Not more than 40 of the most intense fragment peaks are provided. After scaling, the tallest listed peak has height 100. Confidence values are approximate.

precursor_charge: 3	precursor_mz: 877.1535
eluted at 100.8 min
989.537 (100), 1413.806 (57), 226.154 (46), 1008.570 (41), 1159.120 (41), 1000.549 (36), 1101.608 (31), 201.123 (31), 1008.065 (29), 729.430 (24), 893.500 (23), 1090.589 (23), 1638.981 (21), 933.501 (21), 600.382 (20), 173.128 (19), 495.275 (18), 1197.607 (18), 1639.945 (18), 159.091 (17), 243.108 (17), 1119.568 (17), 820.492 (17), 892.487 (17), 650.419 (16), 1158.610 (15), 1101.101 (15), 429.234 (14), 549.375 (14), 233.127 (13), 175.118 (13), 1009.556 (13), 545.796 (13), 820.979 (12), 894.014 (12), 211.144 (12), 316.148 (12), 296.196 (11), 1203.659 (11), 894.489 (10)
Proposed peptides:
1. LSIDWGTAFPKPLLTPYEAAVALR - 99%
Modified residues: none; Formula: C125H193N29O33; Mass error: +2.7 ppm; Explained intensity: 75%; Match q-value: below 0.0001; From protein: 2-(3-amino-3-carboxypropyl)histidine synthase subunit 1 (DPH1, Q9BZG8); Residues: 345-368; Residues the ladder does not order: L1-S2, G6-A8, F9-K11, P12-L13, A19-L23
Annotation:
- immonium W, 159.091
- a2, 173.128
- y1, 175.118
- b2, 201.123
- int(PL), 211.144
- int(PK), 226.154
- b3-H2O, 296.196
- int(SID), 316.148
- b4, 429.234
- y9²⁺, 495.275
- y10²⁺, 545.796
- int(PKPLL), 549.375
- y6, 600.382
- int(PKPLLT), 650.419
- y7, 729.430
- y8, 892.487
- y16²⁺, 893.500
- y9, 989.537
- y19²⁺, 1008.065
- y19²⁺ 13C, 1008.570
- y10, 1090.589
- y20²⁺, 1101.101
- y20²⁺ 13C, 1101.608
- y21²⁺, 1158.610
- y21²⁺ 13C, 1159.120
- y11, 1203.659
- y13, 1413.806

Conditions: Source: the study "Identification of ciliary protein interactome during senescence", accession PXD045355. The sample analysed here came from Homo sapiens. The study asks how the ciliary protein FBF1 moves from the ciliary base to the nucleus during senescence in stressed renal epithelial cells. BirA-based proximity labelling with FBF1 as bait (compared with BirA alone) was done in unirradiated cells and 10 days after ionizing radiation. APEX2 proximity labelling with CENEXIN1 (ODF2) as bait (compared with APEX2 alone) identified further interactors. Sample conditions: strain: RPTEC/TERT1; material: renal proximal tubular epithelial cells; genotype: APEX2 only; extract: streptavidin enrichment of biotinylated proteins. The protein sample was treated with trypsin for digestion. Instrument used: Q Exactive.